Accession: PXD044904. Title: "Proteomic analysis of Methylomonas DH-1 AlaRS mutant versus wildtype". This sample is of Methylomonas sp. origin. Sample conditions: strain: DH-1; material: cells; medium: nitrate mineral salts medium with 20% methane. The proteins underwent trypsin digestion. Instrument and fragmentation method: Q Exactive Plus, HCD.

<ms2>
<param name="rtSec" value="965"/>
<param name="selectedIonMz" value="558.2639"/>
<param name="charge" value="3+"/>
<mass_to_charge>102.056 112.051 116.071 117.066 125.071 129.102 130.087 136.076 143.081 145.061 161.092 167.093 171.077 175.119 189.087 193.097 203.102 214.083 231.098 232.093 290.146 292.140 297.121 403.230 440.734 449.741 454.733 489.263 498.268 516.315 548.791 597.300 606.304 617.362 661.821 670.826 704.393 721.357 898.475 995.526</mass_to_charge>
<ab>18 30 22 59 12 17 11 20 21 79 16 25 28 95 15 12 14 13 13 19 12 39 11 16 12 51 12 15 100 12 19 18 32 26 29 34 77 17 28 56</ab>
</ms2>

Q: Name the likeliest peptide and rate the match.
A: SGSTEDTPH(cam)STIIDR (90%)

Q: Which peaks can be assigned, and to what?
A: 175.119 y1 +R, 290.146 y2 +D, 403.230 y3 +I, 516.315 y4 +I, 617.362 y5 +T, 704.393 y6 +S, 898.475 y7 +H(cam), 449.741 y7^2, 995.526 y8 +P, 498.268 y8^2, 548.791 y9^2 +T, 606.304 y10^2 +D, 670.826 y11^2 +E, 721.357 y12^2 +T, 145.061 b2 +SG, 232.093 b3 +S, 440.734 y7-H2O^2, 489.263 y8-H2O^2, 597.300 y10-H2O^2, 661.821 y11-H2O^2, 214.083 b3-H2O, 117.066 a2, 161.092 int(ST-CO), 171.077 int(ST-H2O), 189.087 int(ST), 203.102 int(TE-CO), 231.098 int(TE), 292.140 int(PH(cam)), 102.056 imm E

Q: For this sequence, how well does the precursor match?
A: -0.1 ppm, based on a calculated m/z of 558.2639.

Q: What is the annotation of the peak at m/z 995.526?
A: At m/z 995.526 the ion is y8, which denotes the last 8 residues (PHSTIIDR), charge 1+.

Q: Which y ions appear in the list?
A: y1, y2, y3, y4, y5, y6, y7, y8, y9, y10, y11 and y12.

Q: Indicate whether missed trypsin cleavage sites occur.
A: It has none.